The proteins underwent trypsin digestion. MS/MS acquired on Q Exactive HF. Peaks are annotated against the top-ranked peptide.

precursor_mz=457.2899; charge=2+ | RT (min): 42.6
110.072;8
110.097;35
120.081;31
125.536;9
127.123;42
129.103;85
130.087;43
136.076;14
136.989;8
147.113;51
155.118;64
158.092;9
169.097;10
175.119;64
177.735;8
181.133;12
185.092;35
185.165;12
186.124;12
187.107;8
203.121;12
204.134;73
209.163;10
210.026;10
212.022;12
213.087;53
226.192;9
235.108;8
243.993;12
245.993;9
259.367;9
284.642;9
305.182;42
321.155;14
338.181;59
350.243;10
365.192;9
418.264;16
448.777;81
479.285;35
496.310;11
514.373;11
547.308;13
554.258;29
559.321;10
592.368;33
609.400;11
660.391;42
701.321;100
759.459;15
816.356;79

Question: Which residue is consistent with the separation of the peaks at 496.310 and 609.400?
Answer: The residue mass of leucine or isoleucine (L/I) is 113.084, which matches the gap of 113.090.

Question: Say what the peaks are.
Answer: 147.113: y1 +K, 204.134: y2 +G, 305.182: y3 +T, 418.264: y4 +L, 547.308: y5 +E, 660.391: y6 +L, 759.459: y7 +V, 155.118: b1 +[Delta:H(2)C(2)]-K, 496.310: b4 +VLE, 609.400: b5 +L, 129.103: y1-H2O, 130.087: y1-NH3, 186.124: y2-H2O, 187.107: y2-NH3, 350.243: b3-NH3, 479.285: b4-NH3, 592.368: b5-NH3, 127.123: a1, 226.192: a2, 448.777: p-NH3++

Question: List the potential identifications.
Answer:
  [Delta:H(2)C(2)]-KVLELTGK, probability 90%

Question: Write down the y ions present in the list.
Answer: y1, y2, y3, y4, y5, y6 and y7.

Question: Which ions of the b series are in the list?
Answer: b1, b4 and b5.